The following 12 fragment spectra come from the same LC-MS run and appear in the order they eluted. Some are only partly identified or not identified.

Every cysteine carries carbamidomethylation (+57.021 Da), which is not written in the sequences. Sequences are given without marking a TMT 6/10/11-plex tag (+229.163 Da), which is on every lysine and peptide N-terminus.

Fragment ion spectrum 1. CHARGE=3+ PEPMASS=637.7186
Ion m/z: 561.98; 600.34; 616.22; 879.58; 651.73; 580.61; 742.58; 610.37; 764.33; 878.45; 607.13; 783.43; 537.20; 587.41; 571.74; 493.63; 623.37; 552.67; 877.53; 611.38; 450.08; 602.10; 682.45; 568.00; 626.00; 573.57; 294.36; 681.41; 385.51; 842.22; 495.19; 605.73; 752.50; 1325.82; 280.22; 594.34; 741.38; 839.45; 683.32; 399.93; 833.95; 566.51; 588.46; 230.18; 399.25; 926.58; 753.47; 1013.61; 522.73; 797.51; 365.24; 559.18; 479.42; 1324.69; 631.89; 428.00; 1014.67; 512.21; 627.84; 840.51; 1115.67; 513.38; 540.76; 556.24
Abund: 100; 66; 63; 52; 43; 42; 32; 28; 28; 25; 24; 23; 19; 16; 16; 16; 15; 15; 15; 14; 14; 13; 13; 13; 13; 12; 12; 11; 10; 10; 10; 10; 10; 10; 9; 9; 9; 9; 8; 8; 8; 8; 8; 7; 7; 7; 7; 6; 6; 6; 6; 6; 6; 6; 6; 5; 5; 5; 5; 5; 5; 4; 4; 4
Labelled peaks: y5 (610.37) | y6 +A (681.41) | y7 +A (752.50) | y8 +S (839.45) | y9 +S (926.58) | y10 +S (1013.61) | y13 +PLT (1324.69) | b1 +K (587.41) | b1++ (294.36) | b3 +PL (797.51) | b3++ (399.25) | b4++ +T (450.08) | b5++ +S (493.63) | b6++ +S (537.20) | b7++ +S (580.61) | b8++ +A (616.22) | b9++ +A (651.73) | b11++ +PQ (764.33) | b12++ +R (842.22) | b12+++ (561.98) | b13+++ +P (594.34) | b8-H2O++ (607.13) | precursor-H2O+++ (631.89) | b1 13C (588.46) | y5 13C (611.38) | y8 13C (840.51) | y10 13C (1014.67)
Proposed sequence: KPLTSSSAAPQRPI - confident
Cleavages seen: 11 of 13; Protein's organism: Homo sapiens

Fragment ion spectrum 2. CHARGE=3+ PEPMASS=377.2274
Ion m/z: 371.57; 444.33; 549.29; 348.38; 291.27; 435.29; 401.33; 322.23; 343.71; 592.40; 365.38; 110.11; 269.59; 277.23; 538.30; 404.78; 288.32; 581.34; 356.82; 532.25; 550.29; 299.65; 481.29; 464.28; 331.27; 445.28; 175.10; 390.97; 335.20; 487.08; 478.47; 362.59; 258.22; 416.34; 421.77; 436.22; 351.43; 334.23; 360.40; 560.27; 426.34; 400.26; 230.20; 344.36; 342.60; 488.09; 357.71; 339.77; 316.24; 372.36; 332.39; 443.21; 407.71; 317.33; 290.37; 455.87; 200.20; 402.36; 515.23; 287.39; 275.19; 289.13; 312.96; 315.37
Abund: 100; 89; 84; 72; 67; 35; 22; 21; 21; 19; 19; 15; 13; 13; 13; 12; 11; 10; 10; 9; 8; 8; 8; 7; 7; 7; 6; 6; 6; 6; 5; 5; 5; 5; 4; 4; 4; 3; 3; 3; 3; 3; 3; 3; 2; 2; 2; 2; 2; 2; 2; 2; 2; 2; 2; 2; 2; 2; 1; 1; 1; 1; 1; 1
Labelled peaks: y1 +R (175.10) | y2 +F (322.23) | y3 +L (435.29) | y4 +N (549.29) | y5++ +H (343.71) | y6++ +I (400.26) | b1 +T (331.27) | b2 +I (444.33) | b3 +H (581.34) | b3++ (291.27) | b4++ +N (348.38) | b5++ +L (404.78) | b2-H2O (426.34) | a2 (416.34) | precursor-H2O+++ (371.57) | imm H (110.11) | y3 13C (436.22) | b2 13C (445.28) | y4 13C (550.29)
Proposed sequence: TIHNLFR - confident
Cleavages seen: 6 of 6; Protein's organism: Homo sapiens

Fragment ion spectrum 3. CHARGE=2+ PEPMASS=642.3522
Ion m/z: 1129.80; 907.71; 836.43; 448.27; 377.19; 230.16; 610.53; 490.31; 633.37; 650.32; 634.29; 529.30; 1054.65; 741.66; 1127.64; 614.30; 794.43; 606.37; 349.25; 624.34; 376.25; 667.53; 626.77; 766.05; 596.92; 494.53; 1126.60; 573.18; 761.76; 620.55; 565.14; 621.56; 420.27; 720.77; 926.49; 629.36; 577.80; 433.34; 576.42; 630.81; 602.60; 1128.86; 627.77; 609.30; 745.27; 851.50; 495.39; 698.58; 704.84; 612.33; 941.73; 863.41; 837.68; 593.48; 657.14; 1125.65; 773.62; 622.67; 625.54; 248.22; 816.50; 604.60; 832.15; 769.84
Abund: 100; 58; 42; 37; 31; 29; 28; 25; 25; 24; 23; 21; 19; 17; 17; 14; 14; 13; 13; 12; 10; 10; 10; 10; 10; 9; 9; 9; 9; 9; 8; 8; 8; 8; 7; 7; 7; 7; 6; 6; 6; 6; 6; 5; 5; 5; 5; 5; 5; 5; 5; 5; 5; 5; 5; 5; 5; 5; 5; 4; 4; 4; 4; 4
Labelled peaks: y1 +K (376.25) | y2 +G (433.34) | y3 +G (490.31) | y4 +C (650.32) | y5 +W (836.43) | b1 +F (377.19) | b2 +A (448.27) | b4 +WC (794.43) | b5 +G (851.50) | a1 (349.25) | a2 (420.27) | a3 (606.37) | precursor-H2O++ (633.37)
Proposed sequence: FAWCGGK - confident
Cleavages seen: 6 of 6; Protein's organism: Homo sapiens

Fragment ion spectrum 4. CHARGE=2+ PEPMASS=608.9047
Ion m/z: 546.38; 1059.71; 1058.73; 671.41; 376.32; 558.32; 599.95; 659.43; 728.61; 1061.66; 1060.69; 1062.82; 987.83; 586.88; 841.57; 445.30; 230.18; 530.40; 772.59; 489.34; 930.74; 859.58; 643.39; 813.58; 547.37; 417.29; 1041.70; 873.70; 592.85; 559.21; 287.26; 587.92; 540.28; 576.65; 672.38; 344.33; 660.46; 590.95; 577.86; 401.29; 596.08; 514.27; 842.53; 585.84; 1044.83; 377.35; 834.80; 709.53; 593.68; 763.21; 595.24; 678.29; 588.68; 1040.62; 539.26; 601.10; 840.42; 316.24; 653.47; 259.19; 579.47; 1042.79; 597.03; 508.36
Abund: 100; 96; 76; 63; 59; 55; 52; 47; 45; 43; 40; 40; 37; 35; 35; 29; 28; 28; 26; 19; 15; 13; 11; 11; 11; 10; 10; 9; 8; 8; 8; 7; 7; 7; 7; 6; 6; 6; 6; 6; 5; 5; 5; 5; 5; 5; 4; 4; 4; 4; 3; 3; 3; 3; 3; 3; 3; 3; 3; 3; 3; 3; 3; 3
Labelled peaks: y1 +K (376.32) | y2 +L (489.34) | y3 +G (546.38) | y4 +L (659.43) | y5 +L (772.59) | y6 +T (873.70) | y7 +G (930.74) | b1 +G (287.26) | b2 +G (344.33) | b3 +T (445.30) | b4 +L (558.32) | b5 +L (671.41) | b6 +G (728.61) | b7 +L (841.57) | b4-H2O (540.28) | b5-H2O (653.47) | a1 (259.19) | a2 (316.24) | a3 (417.29) | a4 (530.40) | a5 (643.39) | a7 (813.58) | precursor-H2O++ (599.95) | y1 13C (377.35) | y3 13C (547.37) | b4 13C (559.21) | y4 13C (660.46) | b5 13C (672.38) | b7 13C (842.53)
Proposed sequence: GGTLLGLK - confident
Cleavages seen: 7 of 7; Protein's organism: Homo sapiens

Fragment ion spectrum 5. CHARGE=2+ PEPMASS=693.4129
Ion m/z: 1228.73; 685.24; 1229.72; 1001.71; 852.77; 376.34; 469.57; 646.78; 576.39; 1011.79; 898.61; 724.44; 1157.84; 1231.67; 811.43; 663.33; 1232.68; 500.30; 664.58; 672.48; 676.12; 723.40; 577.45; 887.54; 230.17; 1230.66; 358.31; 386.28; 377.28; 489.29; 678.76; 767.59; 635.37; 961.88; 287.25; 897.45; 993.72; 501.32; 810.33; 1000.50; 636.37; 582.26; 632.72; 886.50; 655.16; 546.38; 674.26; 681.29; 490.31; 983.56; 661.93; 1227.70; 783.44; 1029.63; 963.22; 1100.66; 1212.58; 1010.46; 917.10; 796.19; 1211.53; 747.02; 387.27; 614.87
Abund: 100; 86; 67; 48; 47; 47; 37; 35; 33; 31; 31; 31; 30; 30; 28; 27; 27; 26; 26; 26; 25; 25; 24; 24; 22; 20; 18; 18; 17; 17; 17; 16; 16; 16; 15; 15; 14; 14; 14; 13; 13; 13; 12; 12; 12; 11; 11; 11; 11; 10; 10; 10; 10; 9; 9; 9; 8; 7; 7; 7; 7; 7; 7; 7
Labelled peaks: y1 +K (376.34) | y2 +I (489.29) | y3 +S (576.39) | y4 +F (723.40) | y5 +Y (886.50) | y6 +N (1000.50) | b1 +G (287.25) | b2 +V (386.28) | b3 +N (500.30) | b4 +Y (663.33) | b5 +F (810.33) | b6 +S (897.45) | b7 +I (1010.46) | y6-NH3 (983.56) | a4 (635.37) | a2 or y1-H2O (358.31) | precursor-NH3++ (685.24) | y1 13C (377.28) | b2 13C (387.27)
Proposed sequence: GVNYFSIK - confident
Cleavages seen: 7 of 7; Protein's organism: Homo sapiens

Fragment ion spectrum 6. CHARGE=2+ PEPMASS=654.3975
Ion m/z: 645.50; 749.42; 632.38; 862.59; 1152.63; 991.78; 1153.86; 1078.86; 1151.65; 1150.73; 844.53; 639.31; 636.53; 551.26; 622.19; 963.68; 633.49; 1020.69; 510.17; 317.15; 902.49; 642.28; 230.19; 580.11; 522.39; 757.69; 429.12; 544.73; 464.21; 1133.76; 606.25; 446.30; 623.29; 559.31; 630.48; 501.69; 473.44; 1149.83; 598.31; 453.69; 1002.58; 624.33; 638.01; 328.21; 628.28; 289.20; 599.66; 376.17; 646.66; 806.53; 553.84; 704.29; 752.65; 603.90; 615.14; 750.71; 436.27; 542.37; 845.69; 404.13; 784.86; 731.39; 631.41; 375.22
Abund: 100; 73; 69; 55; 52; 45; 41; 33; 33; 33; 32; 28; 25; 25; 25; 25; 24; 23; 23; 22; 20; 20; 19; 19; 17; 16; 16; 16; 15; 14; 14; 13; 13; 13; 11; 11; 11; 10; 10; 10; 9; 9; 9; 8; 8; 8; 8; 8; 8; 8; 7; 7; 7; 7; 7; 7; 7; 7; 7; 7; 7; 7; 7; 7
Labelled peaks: y5 (559.31) | y7 +VV (757.69) | y8 +S (844.53) | y9 +F (991.78) | b1 +S (317.15) | b2 +F (464.21) | b3 +S (551.26) | b5 +VV (749.42) | b6 +I (862.59) | b7 +T (963.68) | b8 +G (1020.69) | b9 +L (1133.76) | y3-NH3 (328.21) | y5-NH3 (542.37) | b4-H2O (632.38) | b5-H2O (731.39) | b8-H2O (1002.58) | a1 (289.20) | a2 (436.27) | y4 or b2-H2O (446.30) | precursor-H2O++ (645.50) | b4-H2O 13C (633.49) | y8 13C (845.69)
Proposed sequence: SFSVVITGLR - confident
Cleavages seen: 8 of 9; Protein's organism: Homo sapiens

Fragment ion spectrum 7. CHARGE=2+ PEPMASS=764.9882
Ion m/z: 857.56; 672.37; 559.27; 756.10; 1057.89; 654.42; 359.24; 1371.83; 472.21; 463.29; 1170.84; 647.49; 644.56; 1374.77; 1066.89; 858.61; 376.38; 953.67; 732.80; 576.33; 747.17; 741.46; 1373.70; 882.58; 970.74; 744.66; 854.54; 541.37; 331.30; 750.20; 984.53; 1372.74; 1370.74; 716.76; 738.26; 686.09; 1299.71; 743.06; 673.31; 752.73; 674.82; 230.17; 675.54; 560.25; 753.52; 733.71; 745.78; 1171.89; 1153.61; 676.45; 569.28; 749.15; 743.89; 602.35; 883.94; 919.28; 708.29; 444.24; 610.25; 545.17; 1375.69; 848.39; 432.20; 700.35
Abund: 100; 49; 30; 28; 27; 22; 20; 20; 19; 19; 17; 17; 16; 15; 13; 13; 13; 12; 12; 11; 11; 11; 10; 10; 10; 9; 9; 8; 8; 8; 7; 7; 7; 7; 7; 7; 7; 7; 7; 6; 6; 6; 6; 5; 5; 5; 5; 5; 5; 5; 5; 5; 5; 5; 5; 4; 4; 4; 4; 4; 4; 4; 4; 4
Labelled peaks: y1 +K (376.38) | y2 +S (463.29) | y3 +L (576.33) | y4 +A (647.49) | y6 +PI (857.56) | y7 +L (970.74) | y8 +S (1057.89) | y9 +I (1170.84) | b1 +E (359.24) | b2 +I (472.21) | b3 +S (559.27) | b4 +L (672.37) | b6 +PI (882.58) | b7 +A (953.67) | b8 +L (1066.89) | b9 +S (1153.61) | b3-H2O (541.37) | b4-H2O (654.42) | a1 (331.30) | a2 (444.24) | a4 (644.56) | a5 (741.46) | a6 (854.54) | precursor-H2O++ (756.10) | b3 13C (560.25) | b4 13C (673.31) | y6 13C (858.61) | y9 13C (1171.89)
Proposed sequence: EISLPIALSK - confident
Cleavages seen: 8 of 9; Protein's organism: Homo sapiens

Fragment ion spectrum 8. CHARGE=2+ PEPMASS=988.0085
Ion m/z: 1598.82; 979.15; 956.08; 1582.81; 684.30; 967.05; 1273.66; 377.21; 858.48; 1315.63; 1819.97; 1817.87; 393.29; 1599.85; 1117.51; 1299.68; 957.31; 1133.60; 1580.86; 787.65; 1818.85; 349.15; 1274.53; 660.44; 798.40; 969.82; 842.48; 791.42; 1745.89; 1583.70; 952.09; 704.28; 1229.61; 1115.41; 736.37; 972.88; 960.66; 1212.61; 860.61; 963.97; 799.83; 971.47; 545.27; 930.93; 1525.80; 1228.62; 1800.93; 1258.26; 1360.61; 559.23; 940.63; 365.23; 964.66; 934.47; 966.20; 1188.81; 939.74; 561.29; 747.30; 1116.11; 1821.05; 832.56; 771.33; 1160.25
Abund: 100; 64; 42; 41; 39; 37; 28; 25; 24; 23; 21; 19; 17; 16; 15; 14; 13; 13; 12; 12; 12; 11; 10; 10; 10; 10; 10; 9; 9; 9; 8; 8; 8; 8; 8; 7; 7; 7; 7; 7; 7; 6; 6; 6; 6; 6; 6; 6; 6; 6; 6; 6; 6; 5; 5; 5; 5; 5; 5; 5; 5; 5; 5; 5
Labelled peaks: nothing assigned
Proposed sequence: not identified

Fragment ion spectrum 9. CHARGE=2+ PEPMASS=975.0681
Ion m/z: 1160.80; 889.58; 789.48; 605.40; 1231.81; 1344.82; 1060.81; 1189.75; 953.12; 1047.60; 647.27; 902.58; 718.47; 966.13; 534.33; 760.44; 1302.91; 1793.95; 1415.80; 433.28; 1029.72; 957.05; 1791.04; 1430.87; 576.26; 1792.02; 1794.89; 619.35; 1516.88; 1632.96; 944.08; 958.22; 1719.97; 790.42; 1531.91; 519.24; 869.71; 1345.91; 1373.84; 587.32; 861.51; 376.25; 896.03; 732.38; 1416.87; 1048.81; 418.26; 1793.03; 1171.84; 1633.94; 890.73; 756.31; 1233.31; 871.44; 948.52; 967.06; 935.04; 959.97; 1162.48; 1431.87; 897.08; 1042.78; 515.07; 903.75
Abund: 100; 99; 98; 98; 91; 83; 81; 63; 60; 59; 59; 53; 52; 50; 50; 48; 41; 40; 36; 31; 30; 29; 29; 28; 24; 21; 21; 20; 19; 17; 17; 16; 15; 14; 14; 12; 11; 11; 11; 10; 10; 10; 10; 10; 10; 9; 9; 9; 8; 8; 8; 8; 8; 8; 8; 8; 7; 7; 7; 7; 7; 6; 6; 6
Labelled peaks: y1 +K (376.25) | y2 +G (433.28) | y3 +T (534.33) | y4 +A (605.40) | y5 +I (718.47) | y6 +A (789.48) | y7 +I (902.58) | y9 +SA (1060.81) | y10 +E (1189.75) | y11 +L (1302.91) | y12 +A (1373.84) | y13 +G (1430.87) | y14 +T (1531.91) | y15 +T (1632.96) | b2 +ST (418.26) | b3 +T (519.24) | b4 +G (576.26) | b5 +A (647.27) | b6 +L (760.44) | b7 +E (889.58) | b9 +SA (1047.60) | b11 +IA (1231.81) | b12 +I (1344.82) | b13 +A (1415.80) | b14 +T (1516.88) | y4-H2O (587.32) | y9-H2O (1042.78) | b7-H2O (871.44) | a5 (619.35) | a6 (732.38) | a7 (861.51) | a8 (948.52) | precursor-H2O++ (966.13) | y6 13C (790.42) | b7 13C (890.73) | y7 13C (903.75) | b12 13C (1345.91) | b13 13C (1416.87) | y13 13C (1431.87) | y15 13C (1633.94)
Proposed sequence: STTGALESAIAIATGK - confident
Cleavages seen: 14 of 15; Protein's organism: Homo sapiens

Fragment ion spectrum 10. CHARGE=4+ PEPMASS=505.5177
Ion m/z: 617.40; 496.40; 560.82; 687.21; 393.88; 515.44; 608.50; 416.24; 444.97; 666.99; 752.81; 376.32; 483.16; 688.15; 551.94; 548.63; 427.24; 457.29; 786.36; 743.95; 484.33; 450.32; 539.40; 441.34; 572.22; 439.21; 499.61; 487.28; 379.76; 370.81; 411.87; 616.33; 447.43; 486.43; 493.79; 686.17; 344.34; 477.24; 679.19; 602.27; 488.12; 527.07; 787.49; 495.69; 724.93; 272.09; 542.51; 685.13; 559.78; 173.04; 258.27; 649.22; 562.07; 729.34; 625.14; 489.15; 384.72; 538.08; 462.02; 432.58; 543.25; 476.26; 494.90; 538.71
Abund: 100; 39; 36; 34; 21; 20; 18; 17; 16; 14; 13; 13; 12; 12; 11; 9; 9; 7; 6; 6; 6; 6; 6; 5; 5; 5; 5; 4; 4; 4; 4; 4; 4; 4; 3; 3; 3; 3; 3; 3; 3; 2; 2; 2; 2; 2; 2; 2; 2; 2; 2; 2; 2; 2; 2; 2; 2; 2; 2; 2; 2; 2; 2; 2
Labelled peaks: nothing assigned
Proposed sequence: unassigned

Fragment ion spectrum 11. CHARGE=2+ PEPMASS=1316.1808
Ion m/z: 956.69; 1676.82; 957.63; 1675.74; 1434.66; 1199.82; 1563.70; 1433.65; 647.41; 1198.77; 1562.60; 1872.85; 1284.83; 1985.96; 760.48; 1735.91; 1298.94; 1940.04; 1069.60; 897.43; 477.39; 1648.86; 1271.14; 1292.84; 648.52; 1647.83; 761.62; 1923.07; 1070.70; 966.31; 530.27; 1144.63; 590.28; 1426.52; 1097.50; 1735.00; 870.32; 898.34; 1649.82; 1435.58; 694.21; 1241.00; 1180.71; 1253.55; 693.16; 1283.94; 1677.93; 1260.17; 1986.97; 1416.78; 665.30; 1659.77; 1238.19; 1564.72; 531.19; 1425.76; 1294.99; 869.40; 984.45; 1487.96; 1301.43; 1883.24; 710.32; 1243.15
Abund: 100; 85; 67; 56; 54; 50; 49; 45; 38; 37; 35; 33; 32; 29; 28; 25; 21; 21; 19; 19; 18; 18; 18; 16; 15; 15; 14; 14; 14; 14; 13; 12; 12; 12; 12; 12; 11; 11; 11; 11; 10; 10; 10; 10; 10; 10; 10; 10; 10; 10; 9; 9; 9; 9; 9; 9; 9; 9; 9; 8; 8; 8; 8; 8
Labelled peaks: y2 +TK (477.39) | y3 +L (590.28) | y4 +G (647.41) | y5 +L (760.48) | y7 +PV (956.69) | y8 +L (1069.60) | y9 +E (1198.77) | y12 +SSD (1487.96) | y13 +C (1647.83) | y14 +S (1735.00) | b2 +WN (530.27) | b5 +YGF (897.43) | b6 +S (984.45) | b7 +C (1144.63) | b10 +SSD (1433.65) | b11 +E (1562.60) | b12 +L (1675.74) | y9-H2O (1180.71) | b9-NH3 (1301.43) | a3 (665.30) | a5 (869.40) | y4 13C (648.52) | y5 13C (761.62) | b5 13C (898.34) | y7 13C (957.63) | y8 13C (1070.70) | y13 13C (1648.86)
Proposed sequence: WNYGFSCSSDELPVLGLTK - confident
Cleavages seen: 11 of 18; Protein's organism: Homo sapiens

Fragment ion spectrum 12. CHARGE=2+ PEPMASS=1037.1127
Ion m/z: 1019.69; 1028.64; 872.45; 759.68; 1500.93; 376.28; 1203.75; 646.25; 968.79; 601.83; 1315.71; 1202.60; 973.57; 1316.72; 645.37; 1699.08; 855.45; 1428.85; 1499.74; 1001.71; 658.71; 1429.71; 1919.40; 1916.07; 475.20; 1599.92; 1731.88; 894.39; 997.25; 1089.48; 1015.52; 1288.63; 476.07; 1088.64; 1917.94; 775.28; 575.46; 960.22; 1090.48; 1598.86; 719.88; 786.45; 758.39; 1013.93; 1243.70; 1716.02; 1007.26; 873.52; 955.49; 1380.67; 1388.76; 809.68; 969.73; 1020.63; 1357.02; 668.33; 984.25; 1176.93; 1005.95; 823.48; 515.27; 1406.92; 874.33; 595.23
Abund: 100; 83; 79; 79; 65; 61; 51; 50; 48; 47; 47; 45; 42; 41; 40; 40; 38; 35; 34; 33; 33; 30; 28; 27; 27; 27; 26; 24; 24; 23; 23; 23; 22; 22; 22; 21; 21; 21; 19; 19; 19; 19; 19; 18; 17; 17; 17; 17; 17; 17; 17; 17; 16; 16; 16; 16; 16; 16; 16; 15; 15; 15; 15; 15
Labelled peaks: y1 +K (376.28) | y2 +V (475.20) | y4 +AV (645.37) | y5 +L (758.39) | b8 (1089.48) | b9 +L (1202.60) | b10 +L (1315.71) | b11 +L (1428.85) | b12 +A (1499.74) | b13 +V (1598.86) | b8 13C (1090.48) | b10 13C (1316.72) | b11 13C (1429.71)
Proposed sequence: ETSGNLEQ(+0.98)LLLAVVK - possible; else ETSGN(+0.98)LEQLLLAVVK - possible
Protein's organism: Homo sapiens

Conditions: The sample derives from Homo sapiens. Sample conditions: material: bronchoalveolar lavage fluid supernatant; mixed groups: active TB pretreatment and end of treatment in one TMT set; extract: albumin and IgG depleted, C18 StageTip fractionated peptides; fraction: fraction 8. Cleavage enzyme: trypsin. Spectra from Orbitrap Fusion Lumos, fragmentation method CID. Expect fragment mass errors of up to 0.5 m/z.